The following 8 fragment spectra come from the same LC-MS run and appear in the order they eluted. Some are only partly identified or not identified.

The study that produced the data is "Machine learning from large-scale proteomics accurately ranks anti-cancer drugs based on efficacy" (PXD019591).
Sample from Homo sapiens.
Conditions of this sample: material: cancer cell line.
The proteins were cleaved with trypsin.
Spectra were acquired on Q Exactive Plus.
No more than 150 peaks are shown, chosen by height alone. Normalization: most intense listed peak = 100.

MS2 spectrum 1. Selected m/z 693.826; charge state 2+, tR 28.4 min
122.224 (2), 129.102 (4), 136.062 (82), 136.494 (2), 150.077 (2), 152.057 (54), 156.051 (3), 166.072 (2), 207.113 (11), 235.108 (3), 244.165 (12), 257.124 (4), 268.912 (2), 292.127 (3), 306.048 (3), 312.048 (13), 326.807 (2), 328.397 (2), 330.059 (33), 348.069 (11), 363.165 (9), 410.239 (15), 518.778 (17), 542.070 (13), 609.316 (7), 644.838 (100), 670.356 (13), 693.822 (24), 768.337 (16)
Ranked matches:
1. AYQQKPYPS(ph)PK (0.99)
Intensity explained: 47%
Bonds covered: 4 of 10
Protein's organism: Homo sapiens
Order not shown by the fragments: A1-Y2, Q4-K5, P6-S9, P10-K11
Marked peaks: 244.17 [y2]; 768.34 [y6]; 235.11 [b2]; 363.17 [b3]; 129.10 [y1-H2O]; 410.24 [y4-H3PO4]; 670.36 [y6-H3PO4]; 609.32 [y10-H3PO4++]; 207.11 [a2]; 644.84 [prec-H3PO4++]; 693.82 [prec++]; 257.12 [int QQ]; 292.13 [int YQ]

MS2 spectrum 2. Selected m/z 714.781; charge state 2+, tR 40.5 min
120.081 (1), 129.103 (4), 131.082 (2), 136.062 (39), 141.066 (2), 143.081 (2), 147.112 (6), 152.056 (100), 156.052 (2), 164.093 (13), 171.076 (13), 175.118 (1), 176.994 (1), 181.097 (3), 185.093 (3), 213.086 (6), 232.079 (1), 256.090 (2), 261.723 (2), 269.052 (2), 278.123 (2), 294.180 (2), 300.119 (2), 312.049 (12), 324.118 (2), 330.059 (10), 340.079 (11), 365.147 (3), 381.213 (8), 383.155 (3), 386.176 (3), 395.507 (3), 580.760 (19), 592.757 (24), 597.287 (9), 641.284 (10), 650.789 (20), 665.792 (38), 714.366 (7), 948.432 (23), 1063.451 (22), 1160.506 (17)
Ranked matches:
1. S(ph)TPDSTYSESFK (0.60)
2. ST(ph)PDSTYSESFK (0.40)
Protein's organism: Homo sapiens
Marked peaks, assuming the first: 147.11 [y1]; 294.18 [y2]; 381.21 [y3]; 597.29 [y5]; 948.43 [y8]; 1063.45 [y9]; 1160.51 [y10]; 580.76 [y10++]; 269.05 [b2]; 129.10 [y1-H2O]; 171.08 [b2-H3PO4]; 383.16 [b4-H3PO4]; 665.79 [prec-H3PO4++]; 300.12 [int PDS]; 120.08 [immonium F]

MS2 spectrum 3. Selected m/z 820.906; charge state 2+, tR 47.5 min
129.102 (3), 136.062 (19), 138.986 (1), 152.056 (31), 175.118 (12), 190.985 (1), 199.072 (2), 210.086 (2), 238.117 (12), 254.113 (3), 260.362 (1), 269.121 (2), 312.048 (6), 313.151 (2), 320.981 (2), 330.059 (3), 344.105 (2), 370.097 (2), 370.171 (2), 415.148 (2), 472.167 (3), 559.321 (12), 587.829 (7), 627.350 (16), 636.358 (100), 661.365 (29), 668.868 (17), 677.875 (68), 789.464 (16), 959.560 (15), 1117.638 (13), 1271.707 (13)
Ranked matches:
1. STT(ph)PGGTGIKPFLER (0.95)
Intensity explained: 73%
Bonds covered: 7 of 14
Protein's organism: Homo sapiens
Order not shown by the fragments: S1-T3, G6-T7, G8-I9, P11-E14
Marked peaks: 175.12 [y1]; 661.37 [y5]; 789.46 [y6]; 959.56 [y8]; 1117.64 [y10]; 559.32 [y10++]; 587.83 [y11++]; 1271.71 [y12]; 636.36 [y12++]; 370.10 [b3]; 627.35 [y12-H2O++]; 677.88 [y13-H3PO4++]; 313.15 [int PGGT]; 370.17 [int PGGTG]

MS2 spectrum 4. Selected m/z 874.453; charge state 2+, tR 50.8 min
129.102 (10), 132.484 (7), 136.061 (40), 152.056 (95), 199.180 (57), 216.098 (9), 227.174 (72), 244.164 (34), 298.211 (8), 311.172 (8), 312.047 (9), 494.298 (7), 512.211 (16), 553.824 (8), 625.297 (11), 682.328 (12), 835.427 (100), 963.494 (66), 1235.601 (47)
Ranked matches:
1. LLASQGSQGAPLLST(ph)PK (0.65)
2. LLASQGSQGAPLLS(ph)TPK (0.35)
Protein's organism: Homo sapiens
Marked peaks, assuming the first: 244.16 [y2]; 512.21 [y4]; 625.30 [y5]; 835.43 [y7]; 963.49 [y9]; 1235.60 [y12]; 682.33 [y13++]; 227.17 [b2]; 298.21 [b3]; 129.10 [y1-H2O]; 199.18 [a2]; 216.10 [int SQ]

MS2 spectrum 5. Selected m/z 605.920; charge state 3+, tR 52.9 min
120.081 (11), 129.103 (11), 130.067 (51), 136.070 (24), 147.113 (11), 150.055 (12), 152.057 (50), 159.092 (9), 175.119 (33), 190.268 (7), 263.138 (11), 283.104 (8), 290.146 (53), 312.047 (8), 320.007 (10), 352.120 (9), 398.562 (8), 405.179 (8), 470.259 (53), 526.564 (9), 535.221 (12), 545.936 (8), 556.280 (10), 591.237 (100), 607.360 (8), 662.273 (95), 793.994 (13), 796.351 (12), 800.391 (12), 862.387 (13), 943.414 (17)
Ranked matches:
1. KDELS(ph)DWSLAGEDDR (0.95)
Intensity explained: 46%
Bonds covered: 5 of 14
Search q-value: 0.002
Protein's organism: Homo sapiens
Order not shown by the fragments: K1-W7, S8-L9, G11-D13
Marked peaks: 175.12 [y1]; 290.15 [y2]; 591.24 [y5]; 662.27 [y6]; 862.39 [y8]; 943.41 [b8-H3PO4]; 159.09 [immonium W]

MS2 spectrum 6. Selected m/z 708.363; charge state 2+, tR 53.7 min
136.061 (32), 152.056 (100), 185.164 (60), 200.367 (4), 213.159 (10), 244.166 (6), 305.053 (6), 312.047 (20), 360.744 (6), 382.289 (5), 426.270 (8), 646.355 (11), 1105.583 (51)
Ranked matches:
1. VISGTTLGYLS(ph)PK (0.90)
Intensity explained: 46%
Bonds covered: 2 of 12
Protein's organism: Homo sapiens
Order not shown by the fragments: V1-I2, S3-S11, P12-K13
Marked peaks: 244.17 [y2]; 213.16 [b2]; 426.27 [y4-H3PO4]; 646.36 [y6-H3PO4]; 1105.58 [y11-H3PO4]; 185.16 [a2]

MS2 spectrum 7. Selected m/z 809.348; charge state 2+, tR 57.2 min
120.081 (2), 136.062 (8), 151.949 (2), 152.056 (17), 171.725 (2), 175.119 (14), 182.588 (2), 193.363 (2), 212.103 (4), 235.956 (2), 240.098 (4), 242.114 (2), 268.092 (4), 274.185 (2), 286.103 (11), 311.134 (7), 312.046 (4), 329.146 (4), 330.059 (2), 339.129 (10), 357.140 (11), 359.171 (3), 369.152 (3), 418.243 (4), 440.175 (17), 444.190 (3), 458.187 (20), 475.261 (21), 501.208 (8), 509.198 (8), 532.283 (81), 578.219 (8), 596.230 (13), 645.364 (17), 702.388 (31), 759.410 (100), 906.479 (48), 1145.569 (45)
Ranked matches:
1. (pyro)-QSSATS(ph)SFGGLGGGSVR (0.40)
2. (pyro)-QSSATSS(ph)FGGLGGGSVR (0.35)
3. (pyro)-QSSAT(ph)SSFGGLGGGSVR (0.20)
Protein's organism: Homo sapiens
Marked peaks, assuming the first: 175.12 [y1]; 274.19 [y2]; 418.24 [y4]; 475.26 [y5]; 532.28 [y6]; 645.36 [y7]; 702.39 [y8]; 759.41 [y9]; 906.48 [y10]; 286.10 [b3]; 357.14 [b4]; 458.19 [b5]; 268.09 [b3-H2O]; 339.13 [b4-H2O]; 440.18 [b5-H2O]; 329.15 [a4]; 120.08 [immonium F]

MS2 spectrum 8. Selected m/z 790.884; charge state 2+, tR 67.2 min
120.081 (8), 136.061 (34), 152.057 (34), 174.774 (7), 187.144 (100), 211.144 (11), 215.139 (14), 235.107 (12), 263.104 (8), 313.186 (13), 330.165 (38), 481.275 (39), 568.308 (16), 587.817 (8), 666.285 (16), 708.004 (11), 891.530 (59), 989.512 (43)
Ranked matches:
1. TLDFDPLLSPAS(ph)PK (0.90)
Intensity explained: 80%
Bonds covered: 4 of 13
Protein's organism: Homo sapiens
Order not shown by the fragments: T1-L2, F4-D5, P6-L8, S9-K14
Marked peaks: 666.29 [y6]; 989.51 [y9]; 215.14 [b2]; 330.17 [b3]; 313.19 [y3-H3PO4]; 481.28 [y5-H3PO4]; 568.31 [y6-H3PO4]; 891.53 [y9-H3PO4]; 187.14 [a2]; 211.14 [int PL]; 235.11 [int DF-CO]; 263.10 [int DF]; 120.08 [immonium F]